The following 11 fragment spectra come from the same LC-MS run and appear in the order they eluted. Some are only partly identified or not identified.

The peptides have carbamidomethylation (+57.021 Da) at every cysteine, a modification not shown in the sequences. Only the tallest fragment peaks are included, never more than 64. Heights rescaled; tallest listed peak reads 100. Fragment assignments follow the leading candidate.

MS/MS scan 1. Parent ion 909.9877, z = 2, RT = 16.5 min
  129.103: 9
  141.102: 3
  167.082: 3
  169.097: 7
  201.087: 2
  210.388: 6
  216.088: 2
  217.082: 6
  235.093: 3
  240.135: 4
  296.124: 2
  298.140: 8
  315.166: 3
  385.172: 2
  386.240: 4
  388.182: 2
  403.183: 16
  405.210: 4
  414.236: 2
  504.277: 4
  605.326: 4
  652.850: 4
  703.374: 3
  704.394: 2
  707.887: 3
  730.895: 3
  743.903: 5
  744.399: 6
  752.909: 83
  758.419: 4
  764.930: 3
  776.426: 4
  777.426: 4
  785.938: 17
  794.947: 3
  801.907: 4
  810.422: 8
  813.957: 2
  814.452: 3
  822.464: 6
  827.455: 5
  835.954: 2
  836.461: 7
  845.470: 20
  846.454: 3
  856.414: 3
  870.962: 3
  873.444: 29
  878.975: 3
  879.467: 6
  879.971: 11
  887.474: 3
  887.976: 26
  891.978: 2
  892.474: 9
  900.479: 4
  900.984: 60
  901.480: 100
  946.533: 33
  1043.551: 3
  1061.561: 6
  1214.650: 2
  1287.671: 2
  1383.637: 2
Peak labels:
b3-NH3 298.140
b3 315.166
a4 386.240
y3-NH3 388.182
internal DVTS 403.183
y3 405.210
b4 414.236
y4 504.277
y5 605.326
y12 2+ 652.850
y13 2+ 703.374
y6 704.394
b14 2+ 707.887
y14-H2O 2+ 743.903
y14-NH3 2+ 744.399
y14 2+ 752.909
b7 758.419
b15-NH3 2+ 777.426
b15 2+ 785.938
y15-NH3 2+ 801.907
y15 2+ 810.422
b16-H2O 2+ 827.455
b16 2+ 836.461
b8-NH3 856.414
b8 873.444
precursor-H2O 2+ 900.984
precursor-NH3 2+ 901.480
y9 946.533
y10-H2O 1043.551
y10 1061.561
b12 1214.650
y12-NH3 1287.671
Sequences that fit:
* KADVTSRDGGKVTVRTE (secure, 99%)
PTMs: none
Backbone bonds with an ion: 12 of 16
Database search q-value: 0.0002
Observed mass: 1817.961 Da

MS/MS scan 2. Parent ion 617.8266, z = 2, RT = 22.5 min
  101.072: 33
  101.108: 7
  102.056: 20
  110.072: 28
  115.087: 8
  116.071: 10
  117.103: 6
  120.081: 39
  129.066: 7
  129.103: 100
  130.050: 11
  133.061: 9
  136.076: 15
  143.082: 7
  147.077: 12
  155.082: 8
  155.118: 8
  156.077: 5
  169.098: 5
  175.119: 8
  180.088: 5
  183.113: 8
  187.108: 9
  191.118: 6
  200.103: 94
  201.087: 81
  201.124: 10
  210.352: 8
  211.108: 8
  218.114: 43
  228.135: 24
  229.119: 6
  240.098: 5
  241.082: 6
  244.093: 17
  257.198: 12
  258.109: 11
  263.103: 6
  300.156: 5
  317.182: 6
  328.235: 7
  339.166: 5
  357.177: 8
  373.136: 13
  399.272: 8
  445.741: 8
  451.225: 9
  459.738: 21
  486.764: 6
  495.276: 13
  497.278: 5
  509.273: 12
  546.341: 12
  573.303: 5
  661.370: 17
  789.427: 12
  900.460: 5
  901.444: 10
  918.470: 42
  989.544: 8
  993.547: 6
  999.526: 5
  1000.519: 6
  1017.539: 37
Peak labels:
immonium Q 101.072
a1 101.108
immonium E 102.056
internal AA-CO 115.087
immonium F 120.081
internal AA 143.082
y2-H2O 200.103
y2-NH3 201.087
internal EV-CO 201.124
internal EV-H2O 211.108
y2 218.114
internal VQ 228.135
internal EV 229.119
internal QE-H2O 240.098
internal DQ 244.093
b2 257.198
internal QE 258.109
internal FD 263.103
y3-NH3 300.156
y3 317.182
b3 328.235
internal QEV-H2O 339.166
internal QEV 357.177
internal DQE 373.136
b4 399.272
b8-NH3 2+ 451.225
b8 2+ 459.738
b9 2+ 509.273
b5 546.341
b10 2+ 573.303
b6 661.370
b7 789.427
b8-H2O 900.460
b8-NH3 901.444
b8 918.470
a9 989.544
b9-H2O 999.526
b9-NH3 1000.519
b9 1017.539
Sequences that fit:
* KKAAFDQEVQA (secure, 99%)
PTMs: none
Backbone bonds with an ion: 9 of 10
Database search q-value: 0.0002
Observed mass: 1233.639 Da

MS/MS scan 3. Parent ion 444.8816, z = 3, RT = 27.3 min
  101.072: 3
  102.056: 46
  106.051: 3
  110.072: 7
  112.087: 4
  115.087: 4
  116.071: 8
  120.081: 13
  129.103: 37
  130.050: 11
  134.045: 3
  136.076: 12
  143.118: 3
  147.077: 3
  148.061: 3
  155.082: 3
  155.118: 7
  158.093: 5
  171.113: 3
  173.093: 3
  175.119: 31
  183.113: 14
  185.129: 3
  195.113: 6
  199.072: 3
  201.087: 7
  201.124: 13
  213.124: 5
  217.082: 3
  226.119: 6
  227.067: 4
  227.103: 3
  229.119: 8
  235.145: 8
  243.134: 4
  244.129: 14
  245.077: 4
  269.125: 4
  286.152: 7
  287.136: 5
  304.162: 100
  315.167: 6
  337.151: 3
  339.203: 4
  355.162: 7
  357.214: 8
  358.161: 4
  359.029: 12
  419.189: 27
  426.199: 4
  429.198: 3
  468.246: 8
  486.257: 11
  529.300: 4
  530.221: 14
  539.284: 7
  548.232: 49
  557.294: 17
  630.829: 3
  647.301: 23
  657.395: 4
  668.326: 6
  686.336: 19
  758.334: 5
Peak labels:
immonium E 102.056
immonium R-NH3 112.087
y1-NH3 158.093
internal EA-CO 173.093
y1 175.119
internal EA 201.087
internal DL-CO 201.124
internal ED-CO 217.082
b2-H2O 226.119
internal ED-H2O 227.067
b2-NH3 227.103
internal DL 229.119
internal LE 243.134
b2 244.129
internal ED 245.077
y2-H2O 286.152
y2-NH3 287.136
y2 304.162
b3-H2O 339.203
b3 357.214
internal DLE 358.161
y3 419.189
internal DLEA 429.198
b4-H2O 468.246
b4 486.257
a5 529.300
y4-H2O 530.221
b5-H2O 539.284
y4 548.232
b5 557.294
y5 647.301
b6-H2O 668.326
b6 686.336
y6-H2O 758.334
Sequences that fit:
* KDLEAEVEDER (secure, 99%)
PTMs: none
Backbone bonds with an ion: 9 of 10
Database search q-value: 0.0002
Observed mass: 1331.623 Da

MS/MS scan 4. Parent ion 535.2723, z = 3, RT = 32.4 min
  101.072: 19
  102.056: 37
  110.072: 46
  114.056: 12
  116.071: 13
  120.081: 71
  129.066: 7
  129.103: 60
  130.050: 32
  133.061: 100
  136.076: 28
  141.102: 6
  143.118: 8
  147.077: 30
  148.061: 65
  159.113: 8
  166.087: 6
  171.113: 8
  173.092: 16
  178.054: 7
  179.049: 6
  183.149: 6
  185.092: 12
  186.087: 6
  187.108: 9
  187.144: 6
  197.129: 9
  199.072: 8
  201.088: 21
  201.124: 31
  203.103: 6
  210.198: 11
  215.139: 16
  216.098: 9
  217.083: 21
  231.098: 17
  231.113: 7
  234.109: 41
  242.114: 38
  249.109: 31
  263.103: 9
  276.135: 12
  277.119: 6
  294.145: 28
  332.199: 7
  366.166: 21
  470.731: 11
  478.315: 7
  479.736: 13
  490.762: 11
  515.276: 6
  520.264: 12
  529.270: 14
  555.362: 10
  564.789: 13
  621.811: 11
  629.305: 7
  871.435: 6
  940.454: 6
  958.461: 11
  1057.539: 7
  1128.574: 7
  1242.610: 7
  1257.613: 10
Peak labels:
immonium E 102.056
immonium H 110.072
immonium F 120.081
y1-H2O 130.050
y1 148.061
y2-H2O 231.098
y2 249.109
b6 2+ 332.199
b4 478.315
b9 2+ 490.762
precursor-H2O 3+ 529.270
b11 2+ 621.811
b11 1242.610
Sequences that fit:
* KLVHNASTEFDLTE (probable, 90%)
PTMs: none
Backbone bonds with an ion: 6 of 13
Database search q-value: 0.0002
Observed mass: 1602.795 Da

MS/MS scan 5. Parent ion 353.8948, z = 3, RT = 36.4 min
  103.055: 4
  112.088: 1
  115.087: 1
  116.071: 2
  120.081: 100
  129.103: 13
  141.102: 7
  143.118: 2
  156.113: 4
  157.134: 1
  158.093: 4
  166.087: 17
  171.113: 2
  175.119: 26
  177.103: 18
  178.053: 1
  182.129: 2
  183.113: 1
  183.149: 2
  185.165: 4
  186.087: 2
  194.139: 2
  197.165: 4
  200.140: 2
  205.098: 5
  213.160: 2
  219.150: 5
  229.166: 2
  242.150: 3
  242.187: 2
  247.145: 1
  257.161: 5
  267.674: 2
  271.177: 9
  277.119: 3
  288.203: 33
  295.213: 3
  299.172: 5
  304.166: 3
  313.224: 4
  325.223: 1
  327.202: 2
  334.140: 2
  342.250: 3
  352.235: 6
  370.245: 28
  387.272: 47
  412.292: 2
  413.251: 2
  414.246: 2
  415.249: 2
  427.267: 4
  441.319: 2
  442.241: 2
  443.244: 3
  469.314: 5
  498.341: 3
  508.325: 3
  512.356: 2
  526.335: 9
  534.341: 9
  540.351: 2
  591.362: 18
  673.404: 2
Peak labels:
immonium R-NH3 112.088
immonium F 120.081
internal IG-CO 143.118
y1-NH3 158.093
internal IG 171.113
y1 175.119
internal GF-CO 177.103
b2-H2O 182.129
b2-NH3 183.113
internal VL-CO 185.165
y3 2+ 194.139
b2 200.140
internal GF 205.098
internal VL 213.160
internal FV-CO 219.150
internal AIG 242.150
internal FV 247.145
y4 2+ 267.674
y2-NH3 271.177
y2 288.203
b3-H2O 295.213
internal VGF 304.166
b3 313.224
internal IGVG 327.202
a4 342.250
b4-H2O 352.235
b4 370.245
y3 387.272
a5 441.319
b5 469.314
a6 498.341
b6-H2O 508.325
b6 526.335
y4 534.341
y5 591.362
b7 673.404
Sequences that fit:
* KAIGVGFVLR (secure, 99%)
PTMs: none
Backbone bonds with an ion: 8 of 9
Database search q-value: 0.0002
Observed mass: 1058.663 Da

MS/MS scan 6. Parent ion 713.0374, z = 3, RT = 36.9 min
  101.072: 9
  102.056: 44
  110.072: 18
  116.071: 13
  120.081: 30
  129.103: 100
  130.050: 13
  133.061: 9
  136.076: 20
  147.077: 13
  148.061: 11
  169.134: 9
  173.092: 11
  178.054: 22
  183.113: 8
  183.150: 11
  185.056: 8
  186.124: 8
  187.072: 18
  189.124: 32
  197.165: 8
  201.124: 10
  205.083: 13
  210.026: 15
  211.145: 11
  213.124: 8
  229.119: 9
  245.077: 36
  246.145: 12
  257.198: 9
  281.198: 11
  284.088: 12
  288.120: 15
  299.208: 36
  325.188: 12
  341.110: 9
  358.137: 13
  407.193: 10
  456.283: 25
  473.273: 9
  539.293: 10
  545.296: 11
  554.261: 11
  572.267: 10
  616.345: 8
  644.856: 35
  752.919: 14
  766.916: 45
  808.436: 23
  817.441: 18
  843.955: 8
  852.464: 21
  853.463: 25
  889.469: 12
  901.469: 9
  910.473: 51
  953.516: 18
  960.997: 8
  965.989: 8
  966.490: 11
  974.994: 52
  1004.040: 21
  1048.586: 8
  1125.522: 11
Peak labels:
immonium E 102.056
immonium F 120.081
b2 2+ 129.103
immonium Y 136.076
internal TA 173.092
internal IP-CO 183.150
internal AD 187.072
y2 189.124
internal EV-CO 201.124
internal IP 211.145
internal EV 229.119
internal DE 245.077
b2 257.198
internal TAD 288.120
b4 473.273
b11 2+ 616.345
b12 2+ 644.856
b14 2+ 766.916
b15-H2O 2+ 808.436
b15 2+ 817.441
b16-H2O 2+ 843.955
b17-H2O 2+ 901.469
b17 2+ 910.473
b18-H2O 2+ 965.989
b18-NH3 2+ 966.490
b18 2+ 974.994
Sequences that fit:
* KKTDGARIPYTGPFTADEVA (probable, 90%)
PTMs: none
Backbone bonds with an ion: 8 of 19
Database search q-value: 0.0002
Observed mass: 2136.090 Da

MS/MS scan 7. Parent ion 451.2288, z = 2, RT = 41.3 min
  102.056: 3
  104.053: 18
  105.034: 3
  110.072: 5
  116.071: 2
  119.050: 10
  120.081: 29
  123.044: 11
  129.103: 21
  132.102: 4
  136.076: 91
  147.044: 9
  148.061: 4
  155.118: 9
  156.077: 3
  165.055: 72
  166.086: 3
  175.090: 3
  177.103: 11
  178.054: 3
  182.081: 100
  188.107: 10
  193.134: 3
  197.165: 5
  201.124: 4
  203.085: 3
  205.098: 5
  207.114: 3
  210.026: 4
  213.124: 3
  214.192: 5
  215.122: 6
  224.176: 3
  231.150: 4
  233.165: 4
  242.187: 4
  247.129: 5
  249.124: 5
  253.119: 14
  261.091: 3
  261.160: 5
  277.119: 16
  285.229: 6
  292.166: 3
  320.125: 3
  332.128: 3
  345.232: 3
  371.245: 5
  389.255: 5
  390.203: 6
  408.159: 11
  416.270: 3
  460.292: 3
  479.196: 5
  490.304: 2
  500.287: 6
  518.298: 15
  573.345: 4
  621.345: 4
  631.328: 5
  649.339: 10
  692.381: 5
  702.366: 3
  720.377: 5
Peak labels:
immonium E 102.056
immonium M 104.053
immonium F 120.081
immonium Y 136.076
internal MA-CO 175.090
y1 182.081
internal MA 203.085
a2 214.192
b2-H2O 224.176
internal LF-CO 233.165
b2 242.187
internal FE-CO 249.124
y2 253.119
internal EM 261.091
internal LF 261.160
internal FE 277.119
internal EMA 332.128
b3-H2O 371.245
b3 389.255
internal LFE 390.203
internal FEM 408.159
internal FEMA 479.196
a4 490.304
b4-H2O 500.287
b4 518.298
a5 621.345
b5-H2O 631.328
b5 649.339
a6 692.381
b6-H2O 702.366
b6 720.377
Sequences that fit:
* KLFEMAY (secure, 99%)
PTMs: none
Backbone bonds with an ion: 5 of 6
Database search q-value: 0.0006
Observed mass: 900.443 Da

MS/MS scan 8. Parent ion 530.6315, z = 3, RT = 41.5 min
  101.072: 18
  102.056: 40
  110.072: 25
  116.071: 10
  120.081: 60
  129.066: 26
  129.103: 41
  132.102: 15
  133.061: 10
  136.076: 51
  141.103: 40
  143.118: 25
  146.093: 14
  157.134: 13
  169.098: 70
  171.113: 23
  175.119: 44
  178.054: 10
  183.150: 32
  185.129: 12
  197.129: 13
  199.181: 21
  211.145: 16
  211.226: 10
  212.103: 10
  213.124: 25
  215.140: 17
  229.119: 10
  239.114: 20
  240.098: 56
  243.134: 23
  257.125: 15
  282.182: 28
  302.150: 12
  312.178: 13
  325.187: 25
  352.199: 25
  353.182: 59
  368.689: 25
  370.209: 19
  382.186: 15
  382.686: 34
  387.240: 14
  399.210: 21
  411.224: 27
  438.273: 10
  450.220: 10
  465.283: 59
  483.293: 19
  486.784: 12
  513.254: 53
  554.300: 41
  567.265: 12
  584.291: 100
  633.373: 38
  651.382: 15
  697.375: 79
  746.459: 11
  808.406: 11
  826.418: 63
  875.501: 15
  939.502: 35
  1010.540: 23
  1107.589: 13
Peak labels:
y1-H2O 129.103
b2-NH3 213.124
b4-H2O 370.209
y5 483.293
b12 2+ 554.300
y7 651.382
b10 939.502
b11 1010.540
b12 1107.589
Sequences that fit:
* KTGTSGPRPGAPPPAAK (uncertain, 60%)
Observed mass: 1588.873 Da

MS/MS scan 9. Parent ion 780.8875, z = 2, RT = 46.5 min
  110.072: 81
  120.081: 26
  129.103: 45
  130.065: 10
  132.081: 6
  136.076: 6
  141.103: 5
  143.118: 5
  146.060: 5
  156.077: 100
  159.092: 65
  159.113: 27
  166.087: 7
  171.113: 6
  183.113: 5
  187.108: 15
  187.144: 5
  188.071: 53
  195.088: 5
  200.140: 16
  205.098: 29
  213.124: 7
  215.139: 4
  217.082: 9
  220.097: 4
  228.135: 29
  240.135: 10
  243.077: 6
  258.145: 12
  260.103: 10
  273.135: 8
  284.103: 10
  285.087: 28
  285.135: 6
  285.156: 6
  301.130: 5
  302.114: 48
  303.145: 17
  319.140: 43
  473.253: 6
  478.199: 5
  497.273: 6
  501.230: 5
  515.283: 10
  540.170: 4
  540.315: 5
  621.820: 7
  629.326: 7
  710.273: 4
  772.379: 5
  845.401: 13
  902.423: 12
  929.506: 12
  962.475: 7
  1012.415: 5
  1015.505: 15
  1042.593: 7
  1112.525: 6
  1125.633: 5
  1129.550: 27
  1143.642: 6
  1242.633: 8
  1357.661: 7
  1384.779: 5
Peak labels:
immonium W 159.092
y1 205.098
b2-H2O 240.135
b2 258.145
internal GLN 285.156
y2-H2O 301.130
y2-NH3 302.114
y2 319.140
b5-H2O 497.273
b5 515.283
b12 2+ 621.820
b6 629.326
precursor-NH3 2+ 772.379
b8 845.401
b9 902.423
b10 1015.505
b11-NH3 1112.525
b11 1129.550
b12 1242.633
Sequences that fit:
* KEGSINTDGLNINW (secure, 99%)
PTMs: none
Backbone bonds with an ion: 9 of 13
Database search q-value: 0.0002
Observed mass: 1559.760 Da

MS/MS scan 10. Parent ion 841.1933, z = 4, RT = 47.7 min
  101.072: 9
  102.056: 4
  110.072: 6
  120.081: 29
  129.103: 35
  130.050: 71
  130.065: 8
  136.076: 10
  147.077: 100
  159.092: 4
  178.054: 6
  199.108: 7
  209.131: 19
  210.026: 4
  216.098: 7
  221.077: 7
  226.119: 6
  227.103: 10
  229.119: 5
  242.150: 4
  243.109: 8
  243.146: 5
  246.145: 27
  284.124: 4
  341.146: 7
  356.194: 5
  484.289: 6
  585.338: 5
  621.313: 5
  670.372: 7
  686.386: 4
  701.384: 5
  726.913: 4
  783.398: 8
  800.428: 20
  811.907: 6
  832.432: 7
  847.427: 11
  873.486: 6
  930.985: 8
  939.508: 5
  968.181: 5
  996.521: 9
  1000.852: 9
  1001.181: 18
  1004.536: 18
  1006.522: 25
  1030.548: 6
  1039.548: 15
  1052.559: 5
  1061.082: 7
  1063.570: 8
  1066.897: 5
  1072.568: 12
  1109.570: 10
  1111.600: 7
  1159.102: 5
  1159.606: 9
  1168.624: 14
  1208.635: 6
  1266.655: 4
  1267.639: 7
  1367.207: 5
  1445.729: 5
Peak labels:
immonium Q 101.072
immonium E 102.056
immonium F 120.081
y1-NH3 130.050
immonium Y 136.076
y1 147.077
internal PE-CO 199.108
internal TN 216.098
b2-NH3 226.119
internal PE 227.103
y2-NH3 229.119
internal QL 242.150
internal NQ 243.109
b2 243.146
y2 246.145
internal NPE 341.146
internal NQL 356.194
b4 484.289
b5 585.338
b11 2+ 621.313
b6 686.386
b7-NH3 783.398
b7 800.428
y15 2+ 873.486
b25 3+ 968.181
y17 2+ 1004.536
b26 3+ 1006.522
b27 3+ 1039.548
y18-NH3 2+ 1052.559
y18 2+ 1061.082
b28 3+ 1072.568
y19 2+ 1111.600
y20 2+ 1168.624
Sequences that fit:
* KNQLTTNPENTIFDVKRIIGRNYADDVVQ (secure, 99%)
PTMs: none
Backbone bonds with an ion: 14 of 28
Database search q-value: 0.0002
Observed mass: 3360.744 Da

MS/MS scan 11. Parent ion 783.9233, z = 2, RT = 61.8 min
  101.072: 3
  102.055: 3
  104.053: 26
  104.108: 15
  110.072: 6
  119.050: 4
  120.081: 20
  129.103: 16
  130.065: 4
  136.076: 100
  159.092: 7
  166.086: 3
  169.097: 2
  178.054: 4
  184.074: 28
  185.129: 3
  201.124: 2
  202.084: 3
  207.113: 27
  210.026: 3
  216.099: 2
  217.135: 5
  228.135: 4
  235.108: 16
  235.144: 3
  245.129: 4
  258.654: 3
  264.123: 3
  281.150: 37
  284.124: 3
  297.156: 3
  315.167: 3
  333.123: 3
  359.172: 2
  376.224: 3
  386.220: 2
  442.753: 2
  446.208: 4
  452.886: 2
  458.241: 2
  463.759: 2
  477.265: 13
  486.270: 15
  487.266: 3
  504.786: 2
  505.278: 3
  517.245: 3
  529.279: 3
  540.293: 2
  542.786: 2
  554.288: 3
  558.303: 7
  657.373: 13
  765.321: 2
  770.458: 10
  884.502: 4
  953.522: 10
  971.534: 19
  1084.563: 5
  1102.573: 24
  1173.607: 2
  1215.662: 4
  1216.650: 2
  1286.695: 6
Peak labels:
immonium M 104.053
immonium Y 136.076
immonium W 159.092
internal NS-H2O 184.074
internal IA 185.129
internal NS 202.084
internal AY-CO 207.113
internal IN 228.135
internal AY 235.108
y2 281.150
internal INS-H2O 297.156
internal INS 315.167
internal NSM 333.123
internal AWT 359.172
b3 386.220
b8 2+ 442.753
internal INSM 446.208
internal WTAV 458.241
b9-H2O 2+ 477.265
b9 2+ 486.270
b4 487.266
b5-H2O 540.293
b10-H2O 2+ 542.786
b5 558.303
b6 657.373
b7 770.458
b8 884.502
b9-H2O 953.522
b9 971.534
b10-H2O 1084.563
b10 1102.573
b11 1215.662
b12 1286.695
Sequences that fit:
* KAWTAVINSMIAYV (secure, 99%)
PTMs: none
Backbone bonds with an ion: 10 of 13
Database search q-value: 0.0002
Observed mass: 1565.832 Da

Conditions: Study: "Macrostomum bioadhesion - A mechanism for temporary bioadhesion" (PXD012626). Taxonomy: Macrostomum lignano. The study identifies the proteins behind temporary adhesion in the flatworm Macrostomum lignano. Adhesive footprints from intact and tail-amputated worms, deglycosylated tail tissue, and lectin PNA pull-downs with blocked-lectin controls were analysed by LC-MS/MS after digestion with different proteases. The sample: strain: DV1; material: tail tissue; extract: deglycosylated. Digestion protease: Lys-N. The spectra come from Q Exactive, and fragmentation was by HCD.